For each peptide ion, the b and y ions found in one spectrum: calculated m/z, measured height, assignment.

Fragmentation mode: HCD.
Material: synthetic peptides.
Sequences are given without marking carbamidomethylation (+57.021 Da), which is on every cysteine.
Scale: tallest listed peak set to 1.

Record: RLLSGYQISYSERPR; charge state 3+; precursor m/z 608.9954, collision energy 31
- 1397.706 0.16 = b12
- 1018.568 0.12 = b9
- 1007.527 0.08 = y8
- 931.536 0.12 = b8
- 894.443 0.32 = y7
- 834.939 0.72 = y14++
- 825.934 0.20 = b14++
- 818.452 0.80 = b7
- 807.411 0.20 = y6
- 778.397 0.40 = y13++
- 777.407 0.28 = b13++
- 721.855 0.16 = y12++
- 690.393 0.72 = b6
- 678.339 0.08 = y11++
- 644.347 0.28 = y5
- 591.319 0.04 = b10++
- 568.296 0.12 = y9++
- 557.315 0.08 = y4
- 527.330 0.52 = b5
- 509.788 0.12 = b9++
- 504.267 0.16 = y8++
- 470.309 0.04 = b4
- 466.272 0.04 = b8++
- 447.725 0.28 = y7++
- 428.273 0.08 = y3
- 409.730 0.24 = b7++
- 404.209 0.12 = y6++
- 383.277 0.08 = b3
- 345.700 0.16 = b6++
- 322.677 0.08 = y5++
- 279.161 0.08 = y4++
- 272.172 0.40 = y2
- 214.640 1.00 = y3++
- 175.119 0.24 = y1

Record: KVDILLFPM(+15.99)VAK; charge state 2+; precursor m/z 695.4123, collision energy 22
- 1261.722 0.29 = y11
- 1243.712 0.11 = b11
- 1172.675 0.08 = b10
- 1162.654 0.51 = y10
- 1047.627 0.22 = y9
- 934.543 0.49 = y8
- 829.518 0.41 = b7
- 821.459 0.70 = y7
- 708.375 1.00 = y6
- 682.450 0.84 = b6
- 631.365 0.03 = y11++
- 622.360 0.09 = b11++
- 586.841 0.10 = b10++
- 569.366 0.77 = b5
- 561.307 0.85 = y5
- 537.307 0.08 = b9++
- 464.254 0.03 = y4
- 456.282 0.62 = b4
- 343.198 0.54 = b3
- 317.218 0.08 = y3
- 228.171 0.38 = b2
- 218.150 0.22 = y2
- 147.113 0.18 = y1

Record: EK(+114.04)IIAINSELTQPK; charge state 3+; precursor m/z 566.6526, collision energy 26
- 1112.595 0.09 = b9
- 1029.557 0.02 = y9
- 983.552 0.04 = b8
- 916.473 0.53 = y8
- 896.520 0.12 = b7
- 802.430 0.71 = y7
- 782.477 0.48 = b6
- 715.398 0.45 = y6
- 669.393 0.80 = b5
- 663.867 0.02 = b11++
- 613.343 0.02 = b10++
- 607.343 0.01 = y11++
- 598.356 0.09 = b4
- 586.356 1.00 = y5
- 556.801 0.04 = b9++
- 515.282 0.03 = y9++
- 492.280 0.10 = b8++
- 485.272 0.08 = b3
- 473.272 0.57 = y4
- 458.740 0.11 = y8++
- 448.764 0.06 = b7++
- 401.719 0.10 = y7++
- 391.742 0.04 = b6++
- 335.200 0.03 = b5++
- 293.682 0.03 = y5++
- 244.166 0.42 = y2
- 243.140 0.01 = b3++
- 147.113 0.03 = y1

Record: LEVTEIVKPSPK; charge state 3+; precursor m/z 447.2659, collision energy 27
- 998.588 0.10 = y9
- 897.540 0.17 = y8
- 768.498 0.15 = y7
- 655.414 0.21 = y6
- 613.853 0.53 = y11++
- 572.293 0.03 = b5
- 556.345 0.12 = y5
- 549.332 1.00 = y10++
- 499.798 0.43 = y9++
- 449.274 0.10 = y8++
- 443.250 0.05 = b4
- 428.250 0.12 = y4
- 384.753 0.04 = y7++
- 342.202 0.02 = b3
- 244.166 0.06 = y2
- 243.134 0.32 = b2

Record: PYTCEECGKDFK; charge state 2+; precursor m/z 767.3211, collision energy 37
- 1436.582 0.20 = y11
- 1273.519 0.63 = y10
- 1240.461 0.05 = b10
- 1172.471 0.35 = y9
- 1125.434 0.07 = b9
- 1012.440 0.21 = y8
- 883.398 0.30 = y7
- 754.355 0.42 = y6
- 651.244 0.06 = b5
- 594.325 0.30 = y5
- 586.739 0.07 = y9++
- 537.303 0.10 = y4
- 522.202 0.06 = b4
- 409.208 0.20 = y3
- 362.171 0.35 = b3
- 294.181 0.85 = y2
- 261.123 1.00 = b2
- 147.113 0.44 = y1

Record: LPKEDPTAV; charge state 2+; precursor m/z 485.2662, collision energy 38
- 856.441 0.25 = y8
- 852.446 0.15 = b8
- 781.409 0.21 = b7
- 759.388 0.13 = y7
- 680.361 0.10 = b6
- 583.309 0.78 = b5
- 502.251 0.04 = y5
- 468.282 0.16 = b4
- 428.724 0.02 = y8++
- 426.727 0.01 = b8++
- 391.208 0.06 = b7++
- 387.224 0.20 = y4
- 340.684 0.06 = b6++
- 339.239 0.13 = b3
- 292.158 0.10 = b5++
- 290.171 0.04 = y3
- 211.144 0.19 = b2
- 189.123 0.83 = y2
- 118.086 1.00 = y1

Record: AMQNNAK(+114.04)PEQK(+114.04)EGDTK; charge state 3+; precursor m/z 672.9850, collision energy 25
- 1145.543 0.49 = y9
- 907.935 0.48 = y14++
- 885.397 0.15 = b14++
- 872.404 0.27 = b7
- 843.906 0.46 = y13++
- 791.389 0.14 = y6
- 786.884 0.16 = y12++
- 729.863 0.23 = y11++
- 694.344 0.30 = y10++
- 630.266 0.09 = b6
- 573.275 1.00 = y9++
- 559.229 0.09 = b5
- 549.251 0.08 = y5
- 460.228 0.05 = y7++
- 420.209 0.06 = y4
- 331.143 0.12 = b3
- 248.160 0.37 = y2
- 203.085 0.20 = b2

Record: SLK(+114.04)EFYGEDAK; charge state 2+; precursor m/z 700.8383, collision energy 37
- 1200.553 0.24 = y9
- 958.415 0.83 = y8
- 882.436 0.02 = b6
- 829.373 1.00 = y7
- 682.304 0.80 = y6
- 600.780 0.09 = y9++
- 519.241 0.91 = y5
- 462.219 0.16 = y4
- 443.261 0.53 = b3
- 333.177 0.41 = y3
- 218.150 0.69 = y2
- 201.123 0.16 = b2
- 147.113 0.31 = y1

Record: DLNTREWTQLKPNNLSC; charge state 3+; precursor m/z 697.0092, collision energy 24
- 1385.717 0.03 = b11
- 1257.622 0.23 = b10
- 1144.538 0.09 = b9
- 1073.541 0.01 = y9
- 1016.480 0.08 = b8
- 955.990 0.26 = b16++
- 945.482 0.04 = y8
- 930.955 0.08 = y15++
- 915.432 0.11 = b7
- 912.474 0.32 = b15++
- 873.933 0.01 = y14++
- 855.932 0.31 = b14++
- 832.398 0.06 = y7
- 823.409 0.01 = y13++
- 798.910 0.06 = b13++
- 741.889 0.03 = b12++
- 729.353 0.05 = b6
- 704.303 0.08 = y6
- 629.315 0.04 = b10++
- 600.310 0.03 = b5
- 572.773 0.04 = b9++
- 508.743 0.02 = b8++
- 458.220 0.02 = b7++
- 379.165 0.03 = y3
- 343.161 0.02 = b3
- 266.081 0.90 = y2
- 229.118 0.07 = b2
- 179.048 1.00 = y1

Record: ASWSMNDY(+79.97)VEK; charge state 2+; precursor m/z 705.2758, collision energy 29
- 1251.475 0.11 = y9
- 1065.396 1.00 = y8
- 978.364 0.51 = y7
- 847.323 0.43 = y6
- 733.280 0.11 = y5
- 669.757 0.04 = y10++
- 626.241 0.24 = y9++
- 618.253 0.12 = y4
- 489.686 0.01 = y7++
- 432.188 0.06 = b4
- 375.224 0.04 = y3
- 345.156 0.05 = b3
- 276.155 0.06 = y2
- 159.076 0.05 = b2
- 147.113 0.11 = y1

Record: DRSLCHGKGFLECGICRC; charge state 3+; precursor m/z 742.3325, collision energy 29
- 1271.533 0.55 = y10
- 1214.511 0.09 = y9
- 1067.443 0.36 = y8
- 1023.975 0.09 = b17++
- 954.359 0.55 = y7
- 865.909 0.18 = b15++
- 825.316 0.55 = y6
- 797.358 0.09 = y13++
- 780.856 0.09 = b13++
- 769.341 0.36 = b6
- 728.828 0.27 = y12++
- 700.841 0.45 = b12++
- 665.286 0.45 = y5
- 636.319 0.64 = b11++
- 632.282 0.27 = b5
- 579.777 0.55 = b10++
- 506.243 0.36 = b9++
- 495.180 0.18 = y3
- 477.732 0.82 = b8++
- 413.685 0.18 = b7++
- 385.174 0.09 = b6++
- 179.048 1.00 = y1

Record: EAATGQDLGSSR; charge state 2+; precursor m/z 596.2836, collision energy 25
- 991.480 0.30 = y10
- 920.443 0.62 = y9
- 819.396 1.00 = y8
- 786.363 0.02 = b8
- 762.374 0.25 = y7
- 673.279 0.03 = b7
- 634.315 0.48 = y6
- 558.252 0.03 = b6
- 531.762 0.04 = y11++
- 519.289 0.26 = y5
- 496.244 0.24 = y10++
- 460.725 0.27 = y9++
- 410.201 0.03 = y8++
- 406.204 0.49 = y4
- 381.691 0.03 = y7++
- 373.172 0.09 = b4
- 349.183 0.11 = y3
- 272.124 0.15 = b3
- 262.151 0.06 = y2
- 201.087 0.22 = b2
- 175.119 0.02 = y1